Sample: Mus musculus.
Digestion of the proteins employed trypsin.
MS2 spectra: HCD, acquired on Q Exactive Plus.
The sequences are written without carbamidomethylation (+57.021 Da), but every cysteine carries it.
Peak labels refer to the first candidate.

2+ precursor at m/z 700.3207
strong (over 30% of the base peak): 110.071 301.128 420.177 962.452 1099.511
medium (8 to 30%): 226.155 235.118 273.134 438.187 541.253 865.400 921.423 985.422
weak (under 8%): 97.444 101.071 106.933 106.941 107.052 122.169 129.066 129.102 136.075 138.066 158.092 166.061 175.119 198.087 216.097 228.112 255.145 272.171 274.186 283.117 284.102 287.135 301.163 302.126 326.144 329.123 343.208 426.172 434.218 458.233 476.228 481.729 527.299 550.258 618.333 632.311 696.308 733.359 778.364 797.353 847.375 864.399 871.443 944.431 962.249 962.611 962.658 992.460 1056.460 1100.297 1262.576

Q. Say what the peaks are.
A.
y_1: 175.12
y_2: 274.19
y_3: 434.22
y_5: 618.33
y_6: 778.36
y_7: 865.40
y_8: 962.45
y_8 2+: 481.73
y_9: 1099.51
y_9 2+: 550.26
y_10: 1262.58
b_2: 301.13
b_3: 438.19
y_1-NH3: 158.09
y_9-H2O 2+: 541.25
b_2-H2O: 283.12
b_3-H2O: 420.18
a_2: 273.13
int HP: 235.12
imm H: 110.07
imm Y: 136.08

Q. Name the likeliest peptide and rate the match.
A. HYHPSCALCVR, almost certain
Apparently also in the isolation window: GASQAGMTGYGM[+15.9949]PR/2 at m/z 700.31, with b_2 129.07, b_3 216.10, y_2 272.17, y_4 476.23, y_6 696.31, y_7 797.35, y_9 985.42, y_10 1056.46